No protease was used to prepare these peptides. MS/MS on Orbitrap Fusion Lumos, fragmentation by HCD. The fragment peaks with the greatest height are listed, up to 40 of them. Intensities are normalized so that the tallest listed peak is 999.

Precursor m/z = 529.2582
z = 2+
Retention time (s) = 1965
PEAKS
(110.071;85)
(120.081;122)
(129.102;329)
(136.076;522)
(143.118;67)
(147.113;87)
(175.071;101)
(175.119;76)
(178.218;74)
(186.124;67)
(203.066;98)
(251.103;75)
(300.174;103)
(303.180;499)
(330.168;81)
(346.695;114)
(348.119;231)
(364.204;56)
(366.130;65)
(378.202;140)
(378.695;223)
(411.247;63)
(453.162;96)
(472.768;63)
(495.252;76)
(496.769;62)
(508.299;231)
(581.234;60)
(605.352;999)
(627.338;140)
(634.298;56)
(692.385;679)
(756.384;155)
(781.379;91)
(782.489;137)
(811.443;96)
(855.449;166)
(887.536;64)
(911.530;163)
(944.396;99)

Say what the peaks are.
y1: 175.12
y3: 411.25
y4: 508.30
y5: 605.35
y5^2: 303.18
y6: 692.39
y6^2: 346.70
y7: 855.45
b2: 203.07
b3: 366.13
b4: 453.16
b3-18: 348.12
a2: 175.07
internal SY: 251.10
immonium H: 110.07
immonium Y: 136.08

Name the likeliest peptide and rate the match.
DSYSPPHVR
Chance of being right: 99%

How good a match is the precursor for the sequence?
Calc. m/z 529.2567, error +2.8 ppm.

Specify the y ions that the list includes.
y1, y3, y4, y5, y6 and y7.

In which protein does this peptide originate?
Ral GTPase-activating protein subunit beta (RALGAPB, Q86X10), residues 1450 to 1458.

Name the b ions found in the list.
b2, b3 and b4.